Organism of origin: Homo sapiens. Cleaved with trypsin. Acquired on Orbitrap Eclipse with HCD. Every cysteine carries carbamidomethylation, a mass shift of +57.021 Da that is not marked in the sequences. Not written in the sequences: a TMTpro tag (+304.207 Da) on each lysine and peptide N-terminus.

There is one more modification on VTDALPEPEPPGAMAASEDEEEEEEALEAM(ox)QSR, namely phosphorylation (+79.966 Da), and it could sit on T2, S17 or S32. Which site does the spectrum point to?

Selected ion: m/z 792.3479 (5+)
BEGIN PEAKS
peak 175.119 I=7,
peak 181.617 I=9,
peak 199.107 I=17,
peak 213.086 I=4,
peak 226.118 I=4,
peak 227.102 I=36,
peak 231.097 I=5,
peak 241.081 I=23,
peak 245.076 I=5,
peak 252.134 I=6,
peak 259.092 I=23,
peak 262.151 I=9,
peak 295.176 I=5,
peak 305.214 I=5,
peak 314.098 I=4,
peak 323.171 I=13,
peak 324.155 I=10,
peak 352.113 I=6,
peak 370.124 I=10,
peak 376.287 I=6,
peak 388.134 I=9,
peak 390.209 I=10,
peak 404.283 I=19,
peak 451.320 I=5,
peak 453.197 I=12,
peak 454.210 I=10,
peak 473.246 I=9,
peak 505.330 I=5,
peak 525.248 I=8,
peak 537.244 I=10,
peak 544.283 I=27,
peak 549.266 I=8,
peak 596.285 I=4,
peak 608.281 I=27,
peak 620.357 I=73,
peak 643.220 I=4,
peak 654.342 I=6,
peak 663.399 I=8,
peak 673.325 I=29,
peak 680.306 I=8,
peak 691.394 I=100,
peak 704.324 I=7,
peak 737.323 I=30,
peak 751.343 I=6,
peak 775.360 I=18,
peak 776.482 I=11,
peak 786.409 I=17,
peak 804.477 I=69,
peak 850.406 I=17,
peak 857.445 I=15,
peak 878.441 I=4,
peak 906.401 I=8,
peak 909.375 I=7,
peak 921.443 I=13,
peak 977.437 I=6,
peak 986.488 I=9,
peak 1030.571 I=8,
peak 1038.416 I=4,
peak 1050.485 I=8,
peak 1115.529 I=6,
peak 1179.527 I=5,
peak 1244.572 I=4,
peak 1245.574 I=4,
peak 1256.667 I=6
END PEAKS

With the modification on S17 there is a fit to b3 at 620.357, b4 at 691.394 and b5 at 804.477; with it on T2 there is not. The observation of y5 at 608.281, y6 at 737.323 and y7 at 850.406 is consistent with S17 and inconsistent with S32. It sits on S17: VTDALPEPEPPGAMAAS(ph)EDEEEEEEALEAM(ox)QSR.

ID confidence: 0.99
Assignments:
175.12  y1
199.11  internal PE-CO
226.12  internal PGA
227.10  internal PE
231.10  internal EE-CO
241.08  internal EE-H2O
245.08  internal ED
252.13  internal PPG
259.09  internal EE
262.15  y2
305.21  cleaved tag
323.17  internal PPGA
324.16  internal PEP
370.12  internal EEE-H2O
376.29  a1
388.13  internal EEE
390.21  y3
404.28  b1
453.20  internal PEPE
454.21  internal PPGAM
473.25  y4-CH4SO
505.33  b2
525.25  internal PPGAMA
537.24  y4
544.28  y5-CH4SO
549.27  internal PEPPGA
608.28  y5
620.36  b3
663.40  a4
673.33  y6-CH4SO
691.39  b4
737.32  y6
776.48  a5
786.41  y7-CH4SO
804.48  b5
850.41  y7
857.45  y8-CH4SO
921.44  y8
986.49  y9-CH4SO
1030.57  b7
1050.49  y9
1115.53  y10-CH4SO
1179.53  y10
1244.57  y11-CH4SO
1245.57  y11-CH4SO M+1
1256.67  b9